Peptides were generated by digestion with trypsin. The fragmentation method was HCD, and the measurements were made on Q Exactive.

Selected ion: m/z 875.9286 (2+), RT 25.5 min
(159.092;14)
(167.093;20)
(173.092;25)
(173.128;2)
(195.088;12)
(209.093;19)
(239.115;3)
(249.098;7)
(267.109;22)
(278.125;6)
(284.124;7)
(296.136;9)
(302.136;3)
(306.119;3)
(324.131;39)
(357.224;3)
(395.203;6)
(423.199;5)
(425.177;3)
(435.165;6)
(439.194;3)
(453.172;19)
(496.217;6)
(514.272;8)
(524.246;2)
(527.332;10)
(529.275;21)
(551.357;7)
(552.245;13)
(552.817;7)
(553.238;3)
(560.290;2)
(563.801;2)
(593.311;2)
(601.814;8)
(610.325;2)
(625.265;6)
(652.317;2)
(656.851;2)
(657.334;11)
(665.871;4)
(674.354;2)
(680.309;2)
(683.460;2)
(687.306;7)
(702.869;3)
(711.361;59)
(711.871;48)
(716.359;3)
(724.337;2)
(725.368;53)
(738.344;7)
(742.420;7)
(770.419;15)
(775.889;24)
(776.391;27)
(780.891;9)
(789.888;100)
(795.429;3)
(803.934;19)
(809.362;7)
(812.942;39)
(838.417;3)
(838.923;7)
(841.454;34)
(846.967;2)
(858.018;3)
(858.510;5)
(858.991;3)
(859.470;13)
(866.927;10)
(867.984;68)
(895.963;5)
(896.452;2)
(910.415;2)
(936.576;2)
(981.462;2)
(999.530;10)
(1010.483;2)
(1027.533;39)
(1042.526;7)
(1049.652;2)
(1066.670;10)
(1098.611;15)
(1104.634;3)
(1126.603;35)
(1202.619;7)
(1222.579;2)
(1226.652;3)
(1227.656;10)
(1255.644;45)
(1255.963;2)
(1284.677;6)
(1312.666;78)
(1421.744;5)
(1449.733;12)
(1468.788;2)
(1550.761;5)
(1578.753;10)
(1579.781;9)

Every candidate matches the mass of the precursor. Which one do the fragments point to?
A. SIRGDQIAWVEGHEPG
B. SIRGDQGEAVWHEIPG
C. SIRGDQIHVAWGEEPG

Choose A, SIRGDQIAWVEGHEPG.

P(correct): 0.99
What each peak is: 159.092 = immonium W | 167.093 = int GH-CO | 173.092 = y_2 | 173.128 = a_2 | 195.088 = int GH | 239.115 = int HE-CO | 249.098 = int HE-H2O | 267.109 = int HE | 284.124 = y_3-H2O | 302.136 = y_3 | 306.119 = int EGH-H2O | 324.131 = int EGH | 357.224 = b_3 | 423.199 = int VEGH | 439.194 = y_4 | 453.172 = int EGHE | 496.217 = y_5 | 514.272 = b_9²⁺ | 529.275 = b_5 | 563.801 = b_10²⁺ | 625.265 = y_6 | 657.334 = b_6 | 716.359 = b_13-H2O²⁺ | 724.337 = y_7 | 725.368 = b_13²⁺ | 742.420 = a_7 | 770.419 = b_7 | 780.891 = b_14-H2O²⁺ | 789.888 = b_14²⁺ | 838.417 = b_15²⁺ | 841.454 = b_8 | 866.927 = parent-H2O²⁺ | 910.415 = y_8 | 1027.533 = b_9 | 1098.611 = a_10 | 1126.603 = b_10 | 1222.579 = y_11 | 1227.656 = a_11 | 1255.644 = b_11 | 1284.677 = a_12 | 1312.666 = b_12 | 1449.733 = b_13 | 1578.753 = b_14